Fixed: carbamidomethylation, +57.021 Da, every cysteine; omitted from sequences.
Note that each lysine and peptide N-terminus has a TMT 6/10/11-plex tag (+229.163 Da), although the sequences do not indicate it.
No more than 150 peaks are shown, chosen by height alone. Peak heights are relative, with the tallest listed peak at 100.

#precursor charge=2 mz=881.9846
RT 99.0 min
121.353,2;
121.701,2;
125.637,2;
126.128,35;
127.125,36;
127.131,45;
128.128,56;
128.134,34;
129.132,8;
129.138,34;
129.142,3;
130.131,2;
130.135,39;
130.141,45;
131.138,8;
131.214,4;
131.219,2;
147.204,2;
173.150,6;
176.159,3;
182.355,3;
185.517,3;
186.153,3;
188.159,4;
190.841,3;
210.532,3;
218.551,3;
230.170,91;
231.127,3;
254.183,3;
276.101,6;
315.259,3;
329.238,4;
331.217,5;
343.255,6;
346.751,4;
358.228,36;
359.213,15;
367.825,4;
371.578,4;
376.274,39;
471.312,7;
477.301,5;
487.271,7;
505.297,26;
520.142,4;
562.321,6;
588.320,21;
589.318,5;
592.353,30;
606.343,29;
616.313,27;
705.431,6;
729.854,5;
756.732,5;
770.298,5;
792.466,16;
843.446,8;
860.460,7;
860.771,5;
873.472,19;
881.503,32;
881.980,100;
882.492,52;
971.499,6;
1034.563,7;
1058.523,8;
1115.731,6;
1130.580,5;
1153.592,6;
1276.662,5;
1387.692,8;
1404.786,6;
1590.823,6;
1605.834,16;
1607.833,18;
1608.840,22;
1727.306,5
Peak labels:
m/z 376.274: y1
m/z 592.353: y3
m/z 705.431: y4
m/z 792.466: y5
m/z 1034.563: y7
m/z 359.213: b1
m/z 487.271: b2
m/z 616.313: b3
m/z 843.446: b5
m/z 971.499: b6
m/z 1058.523: b7
m/z 1387.692: b10
m/z 1153.592: b8-18
m/z 331.217: a1
m/z 588.320: a3
m/z 873.472: precursor-17^2+
m/z 881.980: precursor^2+
m/z 230.170: tag ion
m/z 126.128: reporter
m/z 127.125: reporter
m/z 127.131: reporter
m/z 128.128: reporter
m/z 128.134: reporter
m/z 129.132: reporter
m/z 129.138: reporter
m/z 129.142: reporter
m/z 130.131: reporter
m/z 130.135: reporter
m/z 130.141: reporter
m/z 131.138: reporter
m/z 589.318: a3 isotope
Putative IDs:
#1 EQELNQSISEK - 99%
Chemical formula: C69[13C]8H129N17[15N]2O27
Precursor mass error: +1.8 ppm
Matched intensity: 66%
Source protein: Thyroid receptor-interacting protein 11 (TRIP11, Q15643)
Measured neutral mass: 1761.955 Da
Order not shown by the fragments: S9-E10

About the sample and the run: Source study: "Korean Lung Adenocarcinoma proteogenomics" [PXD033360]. The sample analysed here came from Homo sapiens. Experimental condition: material: lung tissue; clinical group: never-smoker lung adenocarcinoma without EGFR or ALK alteration; extract: tryptic peptides, high-pH reversed-phase fraction, global proteome; fraction: 12. Digestion of the proteins employed trypsin. Data were collected with HCD fragmentation on Q Exactive.